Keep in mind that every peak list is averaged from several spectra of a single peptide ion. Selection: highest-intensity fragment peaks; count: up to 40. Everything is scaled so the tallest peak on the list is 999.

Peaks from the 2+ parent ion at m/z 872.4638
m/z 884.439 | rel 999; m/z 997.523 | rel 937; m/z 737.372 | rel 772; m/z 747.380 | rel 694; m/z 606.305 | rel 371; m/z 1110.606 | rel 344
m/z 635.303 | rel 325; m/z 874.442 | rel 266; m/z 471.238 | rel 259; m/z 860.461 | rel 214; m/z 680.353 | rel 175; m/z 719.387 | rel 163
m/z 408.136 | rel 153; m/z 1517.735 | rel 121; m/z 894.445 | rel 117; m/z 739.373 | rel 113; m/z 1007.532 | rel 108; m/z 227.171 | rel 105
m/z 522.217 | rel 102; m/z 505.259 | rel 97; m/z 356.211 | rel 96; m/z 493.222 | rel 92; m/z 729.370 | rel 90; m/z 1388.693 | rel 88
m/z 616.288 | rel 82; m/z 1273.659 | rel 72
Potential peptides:
  IIEDYIIFGGSEFLK (very high)
Modified residues: none
Calculated mass: 1742.9131 Da
Intensity explained: 85%
Cleavages seen: 8 of 14
Assigned peaks:
227.171 b2
356.211 b3
408.136 int(EDY)
471.238 b4
505.259 int(DYII)
606.305 y5-NH3
616.288 b5-H2O
680.353 y6
719.387 a6
729.370 b6-H2O
737.372 y7
747.380 b6
860.461 b7
884.439 y8
997.523 y9
1007.532 b8
1110.606 y10
1273.659 y11
1388.693 y12
1517.735 y13

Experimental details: Source species: Zea mays. Ion dissociation was performed by CID.